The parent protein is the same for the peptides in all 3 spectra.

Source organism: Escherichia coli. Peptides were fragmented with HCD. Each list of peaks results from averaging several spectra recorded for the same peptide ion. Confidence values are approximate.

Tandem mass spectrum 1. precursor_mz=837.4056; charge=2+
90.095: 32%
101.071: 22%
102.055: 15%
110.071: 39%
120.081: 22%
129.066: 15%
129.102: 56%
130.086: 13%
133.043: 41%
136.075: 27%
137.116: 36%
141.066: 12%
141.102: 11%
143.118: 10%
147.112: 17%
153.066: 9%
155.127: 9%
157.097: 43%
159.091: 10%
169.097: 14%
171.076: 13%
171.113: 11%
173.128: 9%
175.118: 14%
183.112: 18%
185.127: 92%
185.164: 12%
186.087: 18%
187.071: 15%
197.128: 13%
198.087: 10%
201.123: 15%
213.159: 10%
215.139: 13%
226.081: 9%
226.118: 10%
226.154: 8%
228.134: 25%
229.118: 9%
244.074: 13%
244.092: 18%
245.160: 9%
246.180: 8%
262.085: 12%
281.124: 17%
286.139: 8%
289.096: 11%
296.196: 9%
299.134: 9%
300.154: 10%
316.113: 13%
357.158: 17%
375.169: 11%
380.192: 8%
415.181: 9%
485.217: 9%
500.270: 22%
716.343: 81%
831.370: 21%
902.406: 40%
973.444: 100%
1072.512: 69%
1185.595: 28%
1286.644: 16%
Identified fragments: 101.071 is GA-CO internal, 102.055 is E immonium, 129.066 is GA internal, 129.102 is a2, 133.043 is C(cam) immonium, 143.118 is VA-CO internal, 157.097 is b2, 171.113 is VA internal, 173.128 is TV-CO internal, 183.112 is TV-H2O internal, 185.127 is y1, 185.164 is LV-CO internal, 187.071 is AD internal, 197.128 is TL-H2O internal, 201.123 is TV internal, 213.159 is LV internal, 215.139 is TL internal, 228.134 is b3, 244.074 is C[+57.0215]T-H2O internal, 262.085 is C[+57.0215]T internal, 289.096 is GAC[+57.0215] internal, 300.154 is y2, 357.158 is C[+57.0215]TL-H2O internal, 375.169 is C[+57.0215]TL internal, 500.270 is y4, 716.343 is y6, 831.370 is y7, 902.406 is y8, 973.444 is y9, 1072.512 is y10, 1185.595 is y11, 1286.644 is y12
Peptide: VGAC[+57.0215]TLVAADSETVDR[+10.0083] [0.99]

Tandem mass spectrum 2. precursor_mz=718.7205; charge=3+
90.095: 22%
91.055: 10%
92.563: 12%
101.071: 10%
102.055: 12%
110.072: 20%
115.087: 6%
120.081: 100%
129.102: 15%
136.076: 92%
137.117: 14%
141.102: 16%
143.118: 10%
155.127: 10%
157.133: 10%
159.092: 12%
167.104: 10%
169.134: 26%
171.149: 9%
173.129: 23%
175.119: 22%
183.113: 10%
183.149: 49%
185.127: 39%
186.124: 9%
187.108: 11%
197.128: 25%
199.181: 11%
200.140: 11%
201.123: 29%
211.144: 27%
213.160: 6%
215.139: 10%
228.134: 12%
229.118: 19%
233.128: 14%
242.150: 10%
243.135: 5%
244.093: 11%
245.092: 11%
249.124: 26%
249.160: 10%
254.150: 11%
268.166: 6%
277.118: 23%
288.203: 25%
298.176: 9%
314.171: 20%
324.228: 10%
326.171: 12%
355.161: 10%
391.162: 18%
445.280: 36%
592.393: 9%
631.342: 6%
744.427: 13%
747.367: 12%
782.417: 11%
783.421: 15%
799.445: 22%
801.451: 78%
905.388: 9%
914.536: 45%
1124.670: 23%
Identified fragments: 102.055 is E immonium, 120.081 is F immonium, 185.127 is y1, 242.150 is GLA internal, 249.124 is a2, 277.118 is b2, 324.228 is PIL internal, 326.171 is DPI internal, 355.161 is APAD internal, 391.162 is b3, 445.280 is y3, 631.342 is y5, 744.427 is y6, 747.367 is b7, 801.451 is y7, 914.536 is y8, 1124.670 is y10
Peptide: FENITAAPADPILGLADLFR[+10.0083] [0.99]

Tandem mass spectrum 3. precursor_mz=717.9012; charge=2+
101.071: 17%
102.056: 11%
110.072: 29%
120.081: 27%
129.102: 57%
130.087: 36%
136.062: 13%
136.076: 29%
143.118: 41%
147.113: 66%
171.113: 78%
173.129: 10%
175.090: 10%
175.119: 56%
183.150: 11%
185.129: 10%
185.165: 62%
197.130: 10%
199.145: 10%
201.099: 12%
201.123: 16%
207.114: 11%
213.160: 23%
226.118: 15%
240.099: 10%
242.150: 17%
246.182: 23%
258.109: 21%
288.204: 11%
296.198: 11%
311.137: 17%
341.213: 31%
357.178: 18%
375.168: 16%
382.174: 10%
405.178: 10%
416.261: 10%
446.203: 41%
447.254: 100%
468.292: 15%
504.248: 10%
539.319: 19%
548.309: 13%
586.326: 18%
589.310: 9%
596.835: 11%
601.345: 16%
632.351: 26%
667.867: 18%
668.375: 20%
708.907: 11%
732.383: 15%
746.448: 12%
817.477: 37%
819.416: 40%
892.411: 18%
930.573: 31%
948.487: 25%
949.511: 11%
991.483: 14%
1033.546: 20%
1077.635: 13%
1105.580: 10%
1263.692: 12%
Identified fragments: 120.081 is F immonium, 129.102 is y1-H2O, 130.087 is y1-NH3, 143.118 is a2, 147.113 is y1, 171.113 is b2, 242.150 is b3, 246.182 is y2, 258.109 is AAD internal, 357.178 is b4, 405.178 is AADF internal, 416.261 is y4-H2O, 504.248 is b5, 548.309 is y5, 668.375 is y12^2, 708.907 is precursor-H2O^2
Peptide: VAADFLAK[+71.0371]NTSVK [0.99]

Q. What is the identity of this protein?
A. Aspartate aminotransferase (aspC, P00509).

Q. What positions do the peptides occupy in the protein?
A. FENITAAPADPILGLADLFR (2-21), VAADFLAKNTSVK (109-121), VGACTLVAADSETVDR (255-270).

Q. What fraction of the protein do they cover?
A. 12% (49 of 396 residues).